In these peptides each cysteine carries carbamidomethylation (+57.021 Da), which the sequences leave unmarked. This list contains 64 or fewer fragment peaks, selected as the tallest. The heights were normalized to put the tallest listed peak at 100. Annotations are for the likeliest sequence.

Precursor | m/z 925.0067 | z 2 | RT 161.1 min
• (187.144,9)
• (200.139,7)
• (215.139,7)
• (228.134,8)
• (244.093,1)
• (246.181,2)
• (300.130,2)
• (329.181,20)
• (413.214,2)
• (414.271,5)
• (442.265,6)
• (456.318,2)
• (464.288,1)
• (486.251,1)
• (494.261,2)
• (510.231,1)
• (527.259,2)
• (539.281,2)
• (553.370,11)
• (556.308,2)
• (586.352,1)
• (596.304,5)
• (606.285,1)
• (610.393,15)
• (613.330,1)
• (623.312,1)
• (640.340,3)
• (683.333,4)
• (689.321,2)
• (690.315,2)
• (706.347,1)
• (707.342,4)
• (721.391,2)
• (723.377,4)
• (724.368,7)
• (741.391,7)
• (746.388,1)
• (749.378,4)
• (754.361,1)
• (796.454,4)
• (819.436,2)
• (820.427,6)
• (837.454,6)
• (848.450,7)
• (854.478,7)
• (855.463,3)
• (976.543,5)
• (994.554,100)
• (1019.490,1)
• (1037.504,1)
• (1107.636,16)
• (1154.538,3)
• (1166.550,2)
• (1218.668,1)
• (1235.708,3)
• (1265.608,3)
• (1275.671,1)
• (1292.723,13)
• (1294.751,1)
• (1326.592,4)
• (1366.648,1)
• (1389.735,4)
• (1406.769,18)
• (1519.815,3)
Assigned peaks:
246.18,y2+
456.32,y4+
553.37,y5+
610.39,y6+
796.45,y8+
994.55,y10+
1107.64,y11+
1235.71,y12+
1292.72,y13+
1406.77,y14+
215.14,b2+
329.18,b3+
442.27,b4+
556.31,b5+
613.33,b6+
741.39,b7+
854.48,b8+
976.54,y10-H2O+
1218.67,y12-NH3+
1389.74,y14-NH3+
539.28,b5-NH3+
596.30,b6-NH3+
723.38,b7-H2O+
724.37,b7-NH3+
837.45,b8-NH3+
187.14,a2+
414.27,a4+
200.14,internal-LN-CO
228.13,internal-LN
244.09,internal-GEG
300.13,internal-NGQ
413.21,internal-INGQ
Best match: TLNINGQIPTGEGPPLVK at M+1
Posterior probability: 0.90
Mods: none | Elemental formula: C82H138N22O26 | Monoisotopic mass: 1847.0153 Da | Explained intensity: 80% | Bonds covered: 12 of 17 | Protein: Protein 4.1 (EPB41, P11171) | Position in protein: 716-733

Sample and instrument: This one is from Homo sapiens. Recorded for this sample: material: cell lysate tryptic digest; method: 1D RP UHPLC-MS/MS, 360 min gradient. Proteolysis was carried out with trypsin. Method used for fragmentation: HCD.